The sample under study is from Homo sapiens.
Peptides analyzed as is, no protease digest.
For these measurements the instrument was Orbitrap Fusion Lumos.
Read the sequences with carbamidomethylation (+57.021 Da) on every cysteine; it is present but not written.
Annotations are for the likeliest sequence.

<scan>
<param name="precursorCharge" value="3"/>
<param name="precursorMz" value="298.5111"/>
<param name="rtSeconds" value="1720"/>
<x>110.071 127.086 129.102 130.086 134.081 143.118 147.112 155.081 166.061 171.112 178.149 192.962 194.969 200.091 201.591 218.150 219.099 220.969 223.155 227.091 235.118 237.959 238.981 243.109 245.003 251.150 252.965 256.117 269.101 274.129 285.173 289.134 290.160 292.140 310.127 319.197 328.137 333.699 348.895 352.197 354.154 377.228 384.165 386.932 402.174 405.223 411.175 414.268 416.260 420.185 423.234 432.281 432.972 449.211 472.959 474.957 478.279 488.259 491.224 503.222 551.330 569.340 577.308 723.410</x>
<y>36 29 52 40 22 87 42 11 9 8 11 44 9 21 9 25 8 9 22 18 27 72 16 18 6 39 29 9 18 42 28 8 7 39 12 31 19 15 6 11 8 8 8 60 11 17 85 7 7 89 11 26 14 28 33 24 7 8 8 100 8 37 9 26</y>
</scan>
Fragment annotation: 147.112: y_1, 218.150: y_2, 319.197: y_3, 432.281: y_4, 569.340: y_5, 285.173: y_5 2+, 333.699: y_6 2+, 723.410: y_7, 171.112: b_2, 129.102: y_1-H2O, 130.086: y_1-NH3, 414.268: y_4-H2O, 551.330: y_5-H2O, 143.118: a_2, 292.140: internal-GPH, 352.197: internal-HLT, 405.223: internal-GPHL, 423.234: internal-HLTA, 110.071: immonium H
Peptide matches: {"AVGPHLTAK": 0.99}
PTMs: none; Molecular formula: C40H68N12O11; Theoretical neutral mass: 892.5131 Da; Precursor error: -1.8 ppm; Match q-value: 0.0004; Measured neutral mass: 892.511 Da; Order not shown by the fragments: A1-V2